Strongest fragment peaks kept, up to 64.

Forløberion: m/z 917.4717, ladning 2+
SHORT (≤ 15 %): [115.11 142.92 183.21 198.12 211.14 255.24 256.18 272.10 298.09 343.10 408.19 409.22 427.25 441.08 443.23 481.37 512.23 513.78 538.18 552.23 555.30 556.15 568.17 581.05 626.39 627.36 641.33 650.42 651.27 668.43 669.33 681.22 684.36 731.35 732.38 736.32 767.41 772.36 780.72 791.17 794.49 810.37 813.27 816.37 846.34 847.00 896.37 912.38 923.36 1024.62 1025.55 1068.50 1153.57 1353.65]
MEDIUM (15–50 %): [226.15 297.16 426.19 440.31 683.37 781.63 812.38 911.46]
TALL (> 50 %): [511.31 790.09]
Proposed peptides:
- AALPQAEELVEGDAPAPR [almost certain]
Matched intensity: 62%; Cleavages seen: 13 of 17; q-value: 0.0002; Precursor neutral mass: 1832.929 Da; Stretches of unproven order: A1-L3, P4-Q5, P17-R18
What each peak is:
* 115.11 = a2
* 255.24 = y2-NH3
* 256.18 = b3
* 272.10 = y2
* 343.10 = y3
* 440.31 = y4
* 481.37 = b5
* 511.31 = y5
* 512.23 = y5 iso1
* 552.23 = b6
* 626.39 = y6
* 627.36 = y6 iso1
* 668.43 = y13-H2O²⁺
* 681.22 = b7
* 683.37 = y7
* 684.36 = y7 iso1
* 790.09 = y15²⁺
* 794.49 = y8-H2O
* 810.37 = b8
* 812.38 = y8
* 813.27 = y8 iso1
* 911.46 = y9
* 912.38 = y9 iso1
* 923.36 = b9
* 1024.62 = y10
* 1025.55 = y10 iso1
* 1153.57 = y11
* 1353.65 = y13

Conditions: The study's record names Rhizobium sp. Leaf68 and Sphingomonas sp. Leaf257. Peptides were generated by digestion with trypsin. Instrument: Orbitrap Fusion; fragmentation: HCD. Fragment masses are of low resolution, good to about 0.5 m/z.